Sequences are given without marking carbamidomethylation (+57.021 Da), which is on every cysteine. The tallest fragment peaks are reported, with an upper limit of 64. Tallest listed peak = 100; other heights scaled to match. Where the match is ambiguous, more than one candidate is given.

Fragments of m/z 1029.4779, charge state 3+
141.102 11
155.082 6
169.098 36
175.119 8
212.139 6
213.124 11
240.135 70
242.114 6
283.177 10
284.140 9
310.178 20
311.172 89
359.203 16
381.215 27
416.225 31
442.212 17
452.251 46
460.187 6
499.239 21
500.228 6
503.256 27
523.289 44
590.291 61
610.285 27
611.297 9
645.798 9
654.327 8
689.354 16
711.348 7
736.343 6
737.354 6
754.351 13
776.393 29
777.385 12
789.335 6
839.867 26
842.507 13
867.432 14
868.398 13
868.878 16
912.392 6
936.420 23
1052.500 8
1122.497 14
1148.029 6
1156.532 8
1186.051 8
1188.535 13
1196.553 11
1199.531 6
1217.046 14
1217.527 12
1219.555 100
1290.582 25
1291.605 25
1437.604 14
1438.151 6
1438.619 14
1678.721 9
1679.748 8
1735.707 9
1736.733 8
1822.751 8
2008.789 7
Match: [Acetyl]-AVPAAAMGPSALGQSGPGSM[Oxidation]APWCSVSSGPSR (confidence 98%)
Modified residues: acetylation on the N-terminus and oxidation on M20 | Molecular formula: C129H204N38O44S3 | Bond coverage: 21 of 31 | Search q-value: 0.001 | Protein match: THO complex subunit 3 (THOC3, Q96J01) | Residues: 2-33 | Protein's organism: Homo sapiens | Neutral mass: 3085.412 Da
Fragment assignments:
175.119  y(1)
359.203  y(3)
416.225  y(4)
503.256  y(5)
590.291  y(6)
689.354  y(7)
776.393  y(8)
936.420  y(9)
1122.497  y(10)
1219.555  y(11)
610.285  y(11)++
1290.582  y(12)
645.798  y(12)++
1437.604  y(13)
1678.721  y(16)
839.867  y(16)++
1822.751  y(18)
1188.535  y(24)++
1217.046  y(25)++
213.124  b(2)
310.178  b(3)
381.215  b(4)
452.251  b(5)
523.289  b(6)
654.327  b(7)
711.348  b(8)
1156.532  y(24)-CH4SO++
141.102  PA-CO internal
155.082  GP internal
169.098  PA internal
240.135  PAA internal
242.114  GPS internal
284.140  PW internal
311.172  PAAA internal
442.212  PAAAM internal
460.187  PGSM[Oxidation]A internal
1438.619  y(13) 13C

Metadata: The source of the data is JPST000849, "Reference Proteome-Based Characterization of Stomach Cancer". Biological source: Homo sapiens. The sample: strain: SNU-5; material: cells; health: stomach cancer; fraction: fraction 7. Proteolysis: trypsin. MS instrument: Q Exactive | fragmentation: HCD.